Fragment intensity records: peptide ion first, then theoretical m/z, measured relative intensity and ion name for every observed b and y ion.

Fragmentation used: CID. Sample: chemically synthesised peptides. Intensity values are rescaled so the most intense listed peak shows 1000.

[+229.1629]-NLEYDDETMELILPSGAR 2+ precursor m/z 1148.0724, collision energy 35
(344.213 150) [b1]
(390.210 20) [y4]
(457.297 170) [b2]
(487.262 510) [y5]
(586.340 430) [b3]
(600.346 410) [y6]
(658.848 20) [y12^2]
(713.430 130) [y7]
(716.361 10) [y13^2]
(749.403 110) [b4]
(826.515 350) [y8]
(864.430 870) [b5]
(919.927 20) [y16^2]
(955.557 120) [y9]
(976.469 20) [y17^2]
(979.457 1000) [b6]
(1086.598 210) [y10]
(1108.500 330) [b7]
(1187.645 350) [y11]
(1209.547 160) [b8]
(1316.688 830) [y12]
(1340.588 120) [b9]
(1431.715 750) [y13]
(1469.630 330) [b10]
(1546.742 260) [y14]
(1582.714 310) [b11]
(1695.798 350) [b12]
(1709.805 330) [y15]
(1808.883 310) [b13]
(1838.848 140) [y16]
(1951.932 80) [y17]

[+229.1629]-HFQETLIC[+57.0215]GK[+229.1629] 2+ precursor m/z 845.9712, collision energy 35
(367.229 430) [b1]
(376.276 150) [y1]
(433.297 290) [y2]
(436.727 10) [b5^2]
(514.298 280) [b2]
(593.328 1000) [y3]
(642.356 310) [b3]
(706.412 620) [y4]
(771.399 560) [b4]
(819.496 340) [y5]
(872.446 230) [b5]
(920.544 700) [y6]
(985.530 510) [b6]
(1049.586 450) [y7]
(1098.615 630) [b7]
(1177.645 510) [y8]
(1258.645 140) [b8]
(1315.667 70) [b9]
(1324.713 930) [y9]

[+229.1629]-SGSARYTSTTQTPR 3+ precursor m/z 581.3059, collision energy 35
(175.119 100) [y1]
(272.172 200) [y2]
(344.701 600) [b5^2]
(373.219 100) [y3]
(461.256 200) [b3]
(501.278 200) [y4]
(520.272 200) [b8^2]
(532.293 300) [b4]
(570.796 300) [b9^2]
(602.326 300) [y5]
(621.320 300) [b10^2]
(685.349 900) [b11^2]
(703.373 300) [y6]
(713.358 600) [y13^2]
(735.873 1000) [b12^2]
(784.399 600) [b13^2]
(790.405 400) [y7]
(891.453 300) [y8]
(1054.516 300) [y9]

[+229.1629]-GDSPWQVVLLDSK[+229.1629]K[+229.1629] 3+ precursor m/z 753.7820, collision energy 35
(287.192 33) [b1]
(376.276 312) [y1]
(402.219 312) [b2]
(410.786 1000) [y3^2]
(468.300 98) [y4^2]
(489.251 246) [b3]
(524.842 148) [y5^2]
(581.384 180) [y6^2]
(586.303 66) [b4]
(630.918 148) [y7^2]
(680.452 131) [y8^2]
(733.534 197) [y2]
(772.383 213) [b5]
(820.566 246) [y3]
(837.521 66) [y10^2]
(886.048 229) [y11^2]
(900.441 246) [b6]
(929.564 541) [y12^2]
(935.593 295) [y4]
(942.535 213) [b13^2]
(987.077 49) [y13^2]
(999.510 148) [b7]
(1048.677 229) [y5]
(1098.578 131) [b8]
(1161.761 180) [y6]
(1211.662 66) [b9]
(1260.829 82) [y7]
(1324.746 49) [b10]
(1359.898 33) [y8]
(1439.773 262) [b11]

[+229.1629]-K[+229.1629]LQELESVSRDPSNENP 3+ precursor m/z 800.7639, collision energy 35
(230.114 49) [y2]
(350.760 24) [b2^2]
(359.156 24) [y3]
(414.789 73) [b3^2]
(464.710 24) [y8^2]
(473.199 49) [y4]
(479.310 220) [b4^2]
(508.226 73) [y9^2]
(535.852 122) [b5^2]
(560.231 49) [y5]
(587.428 220) [b1]
(600.374 293) [b6^2]
(601.276 146) [y11^2]
(643.890 244) [b7^2]
(657.284 195) [y6]
(665.797 49) [y12^2]
(693.424 268) [b8^2]
(700.512 220) [b2]
(722.339 73) [y13^2]
(736.940 366) [b9^2]
(772.311 220) [y7]
(786.860 98) [y14^2]
(814.990 146) [b10^2]
(828.571 24) [b3]
(872.504 659) [b11^2]
(921.030 24) [b12^2]
(928.412 49) [y8]
(957.613 49) [b4]
(964.546 73) [b13^2]
(1015.444 220) [y9]
(1021.568 146) [b14^2]
(1070.697 49) [b5]
(1086.089 756) [b15^2]
(1114.512 73) [y10]
(1143.110 1000) [b16^2]
(1199.740 24) [b6]
(1201.544 98) [y11]
(1330.587 49) [y12]
(1443.671 98) [y13]

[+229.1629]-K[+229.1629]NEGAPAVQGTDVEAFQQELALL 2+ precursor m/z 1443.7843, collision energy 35
(587.428 50) [b1]
(701.471 50) [b2]
(813.946 110) [b12^2]
(814.467 50) [y7]
(830.514 100) [b3]
(863.480 30) [b13^2]
(887.535 80) [b4]
(928.002 100) [b14^2]
(958.572 320) [b5]
(963.520 130) [b15^2]
(1037.054 120) [b16^2]
(1055.625 10) [b6]
(1101.084 110) [b17^2]
(1126.662 120) [b7]
(1165.113 100) [b18^2]
(1225.730 220) [b8]
(1229.634 280) [b19^2]
(1286.176 260) [b20^2]
(1321.695 1000) [b21^2]
(1353.789 190) [b9]
(1378.237 170) [b22^2]
(1410.811 30) [b10]
(1511.858 40) [b11]
(1626.885 210) [b12]
(1725.954 90) [b13]
(1854.996 110) [b14]
(1926.033 70) [b15]
(1928.996 40) [y18]